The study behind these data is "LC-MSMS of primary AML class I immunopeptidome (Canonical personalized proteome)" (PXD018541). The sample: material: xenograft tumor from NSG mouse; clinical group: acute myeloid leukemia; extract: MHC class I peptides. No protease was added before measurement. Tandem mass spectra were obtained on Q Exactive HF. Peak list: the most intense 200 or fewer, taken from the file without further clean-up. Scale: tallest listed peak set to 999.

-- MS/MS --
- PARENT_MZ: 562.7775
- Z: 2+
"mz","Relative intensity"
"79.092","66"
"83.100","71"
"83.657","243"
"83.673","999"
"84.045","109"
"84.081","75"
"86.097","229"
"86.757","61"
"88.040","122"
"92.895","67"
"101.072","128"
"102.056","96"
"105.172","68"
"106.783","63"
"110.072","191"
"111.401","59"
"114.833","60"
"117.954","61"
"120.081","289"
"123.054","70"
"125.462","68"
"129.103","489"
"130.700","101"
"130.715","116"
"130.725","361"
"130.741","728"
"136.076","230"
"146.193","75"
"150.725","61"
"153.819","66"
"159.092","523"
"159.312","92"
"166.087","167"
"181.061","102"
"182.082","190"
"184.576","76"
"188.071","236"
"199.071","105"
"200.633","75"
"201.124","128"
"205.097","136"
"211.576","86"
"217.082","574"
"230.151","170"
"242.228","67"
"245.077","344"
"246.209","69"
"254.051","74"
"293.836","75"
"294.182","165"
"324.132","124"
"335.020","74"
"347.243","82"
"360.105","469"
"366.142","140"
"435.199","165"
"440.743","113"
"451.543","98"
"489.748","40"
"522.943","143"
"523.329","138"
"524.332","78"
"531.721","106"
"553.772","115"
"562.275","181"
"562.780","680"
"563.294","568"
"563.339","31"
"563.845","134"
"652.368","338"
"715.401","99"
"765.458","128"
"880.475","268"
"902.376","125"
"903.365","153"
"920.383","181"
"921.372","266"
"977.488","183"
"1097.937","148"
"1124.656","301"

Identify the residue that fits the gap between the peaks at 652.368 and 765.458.
The distance between the peaks is 113.090, which fits the residue mass of leucine or isoleucine (L/I), 113.084.

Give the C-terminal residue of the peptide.
Phenylalanine [F].

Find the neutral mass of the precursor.
Using (m/z − 1.00728) × 2, the mass is 1123.540 Da.

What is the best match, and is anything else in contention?
- DEDLETKKF [secure]

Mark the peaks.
{"562.780": "precursor^2", "217.082": "a2", "360.105": "b3", "245.077": "b2", "652.368": "y5", "120.081": "immonium F", "880.475": "y7", "86.097": "immonium L/I", "166.087": "y1", "294.182": "y2", "523.329": "y4", "765.458": "y6", "88.040": "a1", "553.772": "precursor-H2O^2", "440.743": "y7^2", "84.045": "immonium E-H2O", "102.056": "immonium E", "524.332": "y4 M+1", "84.081": "immonium K-NH3"}

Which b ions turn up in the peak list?
b2 and b3.

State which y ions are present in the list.
y1, y2, y4, y5, y6 and y7.

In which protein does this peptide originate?
Neurogenic locus notch homolog protein 1 (NOTCH1, P46531), residues 1815 to 1823.